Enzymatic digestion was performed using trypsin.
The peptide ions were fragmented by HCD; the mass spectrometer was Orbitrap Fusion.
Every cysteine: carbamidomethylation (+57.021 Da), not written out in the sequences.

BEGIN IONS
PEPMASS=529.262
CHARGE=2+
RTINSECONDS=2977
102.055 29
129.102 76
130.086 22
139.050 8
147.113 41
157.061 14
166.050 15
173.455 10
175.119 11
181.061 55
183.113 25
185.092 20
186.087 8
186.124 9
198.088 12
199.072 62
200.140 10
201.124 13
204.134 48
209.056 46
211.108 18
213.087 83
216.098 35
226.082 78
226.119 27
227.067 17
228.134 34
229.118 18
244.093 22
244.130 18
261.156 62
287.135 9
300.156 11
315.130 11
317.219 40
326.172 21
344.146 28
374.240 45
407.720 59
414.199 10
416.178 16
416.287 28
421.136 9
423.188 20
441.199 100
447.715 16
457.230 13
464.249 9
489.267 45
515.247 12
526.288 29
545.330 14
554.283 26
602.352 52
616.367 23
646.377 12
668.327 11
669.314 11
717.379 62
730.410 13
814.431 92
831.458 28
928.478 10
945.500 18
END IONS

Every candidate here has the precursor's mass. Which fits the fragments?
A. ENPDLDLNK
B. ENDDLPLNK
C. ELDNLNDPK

A, i.e. ENPDLDLNK. Matched b and y ions per candidate: 10 for A, 7 for B and 2 for C.

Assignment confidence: near certain
Marked peaks: 441.199 -> internal PDLD; 814.431 -> y7; 226.082 -> b2-H2O; 129.102 -> y1-H2O; 717.379 -> y6; 261.156 -> y2; 407.720 -> y7 2+; 602.352 -> y5; 489.267 -> y4; 374.240 -> y3; 147.113 -> y1; 216.098 -> a2; 102.055 -> a1; 344.146 -> internal DLD; 554.283 -> internal PDLDL; 244.093 -> b2; 130.086 -> y1-NH3; 326.172 -> internal PDL; 244.130 -> y2-NH3; 227.067 -> b2-NH3; 457.230 -> internal DLDL; 668.327 -> internal PDLDLN; 928.478 -> y8
Likely also present: INTNAEVLGK [z=2] - 204.134 -> y2; 228.134 -> b2; 317.219 -> y3; 416.287 -> y4; 545.330 -> y5; 616.367 -> y6; 730.410 -> y7; 831.458 -> y8; 945.500 -> y9